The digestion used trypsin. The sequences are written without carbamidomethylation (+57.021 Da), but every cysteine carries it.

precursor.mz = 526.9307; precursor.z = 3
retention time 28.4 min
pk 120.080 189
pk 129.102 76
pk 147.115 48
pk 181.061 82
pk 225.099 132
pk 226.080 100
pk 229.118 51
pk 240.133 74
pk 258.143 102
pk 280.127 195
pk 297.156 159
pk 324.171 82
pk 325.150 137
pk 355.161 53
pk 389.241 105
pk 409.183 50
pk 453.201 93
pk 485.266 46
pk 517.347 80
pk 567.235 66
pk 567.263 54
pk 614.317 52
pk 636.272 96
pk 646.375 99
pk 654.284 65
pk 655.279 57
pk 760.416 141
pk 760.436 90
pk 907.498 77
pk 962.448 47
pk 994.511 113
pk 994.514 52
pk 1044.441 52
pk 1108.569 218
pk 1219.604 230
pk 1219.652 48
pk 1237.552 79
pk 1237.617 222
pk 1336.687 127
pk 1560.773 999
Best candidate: QNVENSFNEKLEK (high, 99%)
Modified residues: none; Elemental formula: C67H107N19O25; Calculated monoisotopic mass: 1577.7686 Da; Precursor error: +1.1 ppm; Matched intensity: 52%; Backbone bonds with an ion: 9 of 12; Neutral mass: 1577.770 Da
Peaks accounted for:
| m/z | ion |
|---|---|
| 147.115 | y1 |
| 389.241 | y3 |
| 646.375 | y5 |
| 760.416 | y6 |
| 907.498 | y7 |
| 994.514 | y8 |
| 1108.569 | y9 |
| 1237.617 | y10 |
| 1336.687 | y11 |
| 129.102 | y1-H2O |
| 258.143 | y2-H2O |
| 1219.604 | y10-H2O |
| 225.099 | b2-H2O |
| 226.080 | b2-NH3 |
| 324.171 | b3-H2O |
| 325.150 | b3-NH3 |
| 453.201 | b4-H2O |
| 567.263 | b5-H2O |
| 654.284 | b6-H2O |
| 655.279 | b6-NH3 |
| 1044.441 | b9-H2O |
| 229.118 | internal-VE |
| 120.080 | imm(F) |